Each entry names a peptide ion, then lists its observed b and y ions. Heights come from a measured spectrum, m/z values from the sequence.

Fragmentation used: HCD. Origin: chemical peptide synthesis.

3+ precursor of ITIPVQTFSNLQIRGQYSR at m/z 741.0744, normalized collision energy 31
1054.566(3) y18^2
1004.042(5) y17^2
947.500(100) y16^2
898.974(13) y15^2
849.440(43) y14^2
785.410(23) y13^2
734.886(12) y12^2
661.352(6) y11^2
617.836(2) y10^2
560.815(2) y9^2
215.139(13) b2
175.119(3) y1

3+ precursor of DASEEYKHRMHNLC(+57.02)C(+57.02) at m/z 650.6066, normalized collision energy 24
917.893(3) y14^2
886.386(77) b14^2
882.374(100) y13^2
838.858(27) y12^2
806.370(70) b13^2
774.337(20) y11^2
749.828(20) b12^2
709.816(13) y10^2
692.807(13) b11^2
624.277(3) b10^2
566.206(3) y4
564.236(7) y8^2
452.163(7) y3
339.079(40) y2
274.103(7) b3
187.071(27) b2
179.048(83) y1

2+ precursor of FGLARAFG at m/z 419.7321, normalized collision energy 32
691.389(100) y7
634.367(34) y6
616.357(5) b6
545.319(3) b5
521.283(37) y5
450.246(6) y4
318.181(2) b3
317.687(1) y6^2
223.108(2) y2
205.097(13) b2

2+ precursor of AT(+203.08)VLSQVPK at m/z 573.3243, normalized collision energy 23
770.477(71) y7
671.409(90) y6
558.325(71) y5
471.293(100) y4
385.742(38) y7^2
343.234(10) y3
244.166(53) y2
147.113(3) y1

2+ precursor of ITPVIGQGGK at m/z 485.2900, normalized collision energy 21
755.441(20) y8
559.320(3) y6
446.236(2) y5
428.748(4) y9^2
378.224(100) y8^2
215.139(15) b2

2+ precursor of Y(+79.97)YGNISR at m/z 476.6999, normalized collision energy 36
709.363(17) y6
578.165(3) b4
546.299(100) y5
489.278(9) y4
464.122(5) b3
407.100(16) b2
375.235(12) y3
262.151(25) y2
175.119(25) y1

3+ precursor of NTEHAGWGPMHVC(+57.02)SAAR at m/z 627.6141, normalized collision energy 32
1399.636(4) y13
1328.599(11) y12
1271.577(3) y11
1085.498(23) y10
1081.452(19) b10
1028.476(18) y9
950.411(3) b9
931.424(14) y8
883.896(3) y16^2
853.359(24) b8
833.372(12) y15^2
818.343(2) b15^2
800.383(52) y7
796.337(9) b7
782.825(1) b14^2
768.851(44) y14^2
739.309(3) b13^2
700.322(83) y13^2
664.803(79) y12^2
663.324(98) y6
659.293(4) b12^2
636.292(22) y11^2
610.258(21) b6
609.759(15) b11^2
564.256(100) y5
553.237(20) b5
543.253(68) y10^2
514.742(27) y9^2
482.199(19) b4
475.709(6) b9^2
466.215(3) y8^2
427.183(3) b8^2
404.225(15) y4
400.695(55) y7^2
345.140(4) b3
332.166(2) y6^2
317.193(4) y3
246.156(3) y2
216.098(22) b2
175.119(24) y1

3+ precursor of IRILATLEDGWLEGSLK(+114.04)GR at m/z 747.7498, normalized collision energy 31
1510.826(1) b13
1381.784(4) b12
1331.670(3) y11
1268.700(33) b11
1216.643(3) y10
1159.622(4) y9
1082.620(54) b10
1064.579(3) y18^2
1025.599(18) b9
973.543(54) y8
910.572(13) b8
873.444(1) y15^2
860.458(100) y7
781.529(15) b7
755.917(2) b13^2
731.416(80) y6
730.860(1) y12^2
691.396(7) b12^2
674.394(16) y5
668.445(11) b6
634.854(14) b11^2
608.825(2) y10^2
587.362(10) y4
580.315(3) y9^2
567.398(9) b5
541.814(6) b10^2
513.303(3) b9^2
496.361(6) b4
487.275(9) y8^2
474.278(15) y3
455.790(2) b8^2
430.733(4) y7^2
383.277(1) b3
366.212(2) y6^2
337.701(2) y5^2
270.192(1) b2
232.140(13) y2
175.119(3) y1

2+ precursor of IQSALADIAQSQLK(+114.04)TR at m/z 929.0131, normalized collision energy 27
1615.876(29) y14
1581.859(5) b14
1457.807(23) y12
1344.723(73) y11
1339.722(3) b13
1273.686(61) y10
1226.638(4) b12
1158.659(33) y9
1098.579(5) b11
1045.575(100) y8
1011.547(7) b10
974.538(50) y7
883.488(7) b9
872.471(13) y15^2
846.479(45) y6
812.451(11) b8
808.442(28) y14^2
764.926(5) y13^2
759.447(14) y5
729.407(6) y12^2
699.367(27) b7
672.865(3) y11^2
631.389(13) y4
584.340(9) b6
518.305(18) y3
513.303(16) b5
400.219(23) b4
329.182(12) b3
276.167(22) y2
242.150(27) b2
175.119(6) y1

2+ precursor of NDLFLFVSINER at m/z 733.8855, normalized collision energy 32
1237.694(8) y10
1124.610(57) y9
977.541(80) y8
864.457(94) y7
750.382(2) b6
717.389(51) y6
618.321(50) y5
603.314(7) b5
531.289(11) y4
490.230(24) b4
489.274(1) y8^2
418.204(10) y3
343.161(100) b3
304.162(3) y2
230.077(60) b2
175.119(12) y1

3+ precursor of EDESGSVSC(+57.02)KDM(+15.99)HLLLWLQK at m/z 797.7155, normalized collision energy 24
1194.458(42) b11
1123.017(17) b19^2
1074.035(33) y18^2
1009.514(92) y17^2
1002.445(25) b17^2
965.997(67) y16^2
937.487(17) y15^2
913.587(33) y7
909.406(17) b16^2
893.971(33) y14^2
844.437(92) y13^2
800.921(25) y12^2
800.503(67) y6
796.322(33) b14^2
739.780(50) b13^2
687.419(33) y5
599.344(100) y9^2
574.335(33) y4
388.255(33) y3
374.119(33) b3
275.171(25) y2
245.077(67) b2
147.113(42) y1

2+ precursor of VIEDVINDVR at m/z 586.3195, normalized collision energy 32
1072.563(4) y9
959.479(100) y8
830.437(33) y7
715.410(20) y6
616.341(25) y5
556.298(3) b5
503.257(15) y4
457.229(9) b4
274.187(30) y2
213.160(26) b2
175.119(7) y1

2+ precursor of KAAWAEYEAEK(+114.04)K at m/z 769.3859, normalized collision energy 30
1409.670(39) y11
1338.632(59) y10
1267.595(54) y9
1149.521(38) b10
1081.516(100) y8
1020.479(17) b9
1010.479(87) y7
949.441(22) b8
881.436(65) y6
820.399(24) b7
718.373(26) y5
696.333(17) b11^2
669.820(14) y10^2
589.330(47) y4
528.293(37) b5
518.293(32) y3
457.256(36) b4
389.251(71) y2
271.176(39) b3
200.139(17) b2
147.113(29) y1